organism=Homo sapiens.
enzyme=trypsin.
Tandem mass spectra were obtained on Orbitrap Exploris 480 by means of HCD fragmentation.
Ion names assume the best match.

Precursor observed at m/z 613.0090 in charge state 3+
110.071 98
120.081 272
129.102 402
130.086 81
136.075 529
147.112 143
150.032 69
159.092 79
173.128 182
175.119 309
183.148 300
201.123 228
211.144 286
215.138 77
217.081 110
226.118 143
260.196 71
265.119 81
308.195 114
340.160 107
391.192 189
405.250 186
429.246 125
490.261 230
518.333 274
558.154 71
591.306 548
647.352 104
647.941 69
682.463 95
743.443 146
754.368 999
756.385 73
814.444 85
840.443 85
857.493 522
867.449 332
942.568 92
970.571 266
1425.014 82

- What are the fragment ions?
  y6 754.368 | y5 591.306 | imm Y 136.075 | b8 857.493 | y7 867.449 | y1 175.119 | a2 183.148 | b2 211.144 | b5 518.333 | b9 970.571 | y4 490.261 | internal TV 201.123 | y3 391.192 | b4 405.250 | internal TV-CO 173.128 | b7 743.443 | internal PQ 226.118 | b3 308.195 | internal SE 217.081 | internal PQN 340.160 | internal PPLPQN 647.352 | internal YT 265.119

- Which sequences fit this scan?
  1) LPPPLPQNLLYTVSER [0.98]

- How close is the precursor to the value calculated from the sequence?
  Theoretical m/z 613.0121; mass error -5.1 ppm.